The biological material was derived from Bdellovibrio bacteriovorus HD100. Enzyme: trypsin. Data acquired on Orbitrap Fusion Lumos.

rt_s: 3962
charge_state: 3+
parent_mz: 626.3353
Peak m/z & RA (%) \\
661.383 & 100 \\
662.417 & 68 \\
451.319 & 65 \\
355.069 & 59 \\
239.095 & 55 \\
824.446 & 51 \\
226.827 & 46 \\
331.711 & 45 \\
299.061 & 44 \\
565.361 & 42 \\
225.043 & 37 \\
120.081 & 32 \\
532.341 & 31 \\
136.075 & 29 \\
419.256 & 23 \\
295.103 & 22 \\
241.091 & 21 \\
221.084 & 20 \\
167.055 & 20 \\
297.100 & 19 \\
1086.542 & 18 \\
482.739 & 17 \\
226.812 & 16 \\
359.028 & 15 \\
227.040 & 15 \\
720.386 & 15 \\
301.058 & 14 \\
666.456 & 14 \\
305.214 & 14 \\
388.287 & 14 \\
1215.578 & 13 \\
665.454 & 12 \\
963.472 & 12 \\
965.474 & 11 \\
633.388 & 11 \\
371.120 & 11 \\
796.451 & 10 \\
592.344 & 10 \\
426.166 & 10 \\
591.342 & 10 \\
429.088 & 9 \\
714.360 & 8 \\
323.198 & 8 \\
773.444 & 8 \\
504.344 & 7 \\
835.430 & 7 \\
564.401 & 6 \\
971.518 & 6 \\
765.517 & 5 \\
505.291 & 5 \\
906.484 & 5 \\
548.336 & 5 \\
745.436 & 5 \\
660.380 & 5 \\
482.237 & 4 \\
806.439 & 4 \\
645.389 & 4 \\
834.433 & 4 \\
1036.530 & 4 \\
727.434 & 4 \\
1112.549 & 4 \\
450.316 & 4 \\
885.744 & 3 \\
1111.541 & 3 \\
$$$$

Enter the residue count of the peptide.
10 residues long.

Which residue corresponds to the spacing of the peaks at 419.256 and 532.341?
Spacing 113.085 -> leucine or isoleucine (L/I), residue mass 113.084.

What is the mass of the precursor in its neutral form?
1875.984 Da = 3 × (m/z − 1.00728).

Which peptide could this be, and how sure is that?
[+304.2071]-NLEYFDEPNK[+304.2071] - 99%

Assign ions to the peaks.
[(661.383, "b3+"), (662.417, "y3+"), (451.319, "y1+"), (824.446, "b4+"), (331.711, "y3++"), (565.361, "y2+"), (120.081, "immonium F"), (532.341, "b2+"), (136.075, "immonium Y"), (419.256, "b1+"), (1086.542, "b6+"), (305.214, "whole tag"), (1215.578, "b7+"), (633.388, "a3+"), (796.451, "a4+"), (426.166, "internal YFD"), (323.198, "y3-NH3++"), (773.444, "y4-H2O+"), (504.344, "a2+"), (971.518, "b5+"), (906.484, "y5+"), (548.336, "y2-NH3+"), (806.439, "b4-H2O+"), (645.389, "y3-NH3+"), (1036.530, "y6-NH3+")]
Likely interfering peptide: [+304.2071]-TNAENEFVTIK[+304.2071] (3+, m/z 625.35): y2+ 564.401, b3+ 591.342, y3+ 665.454, b4+ 720.386, b6+ 963.472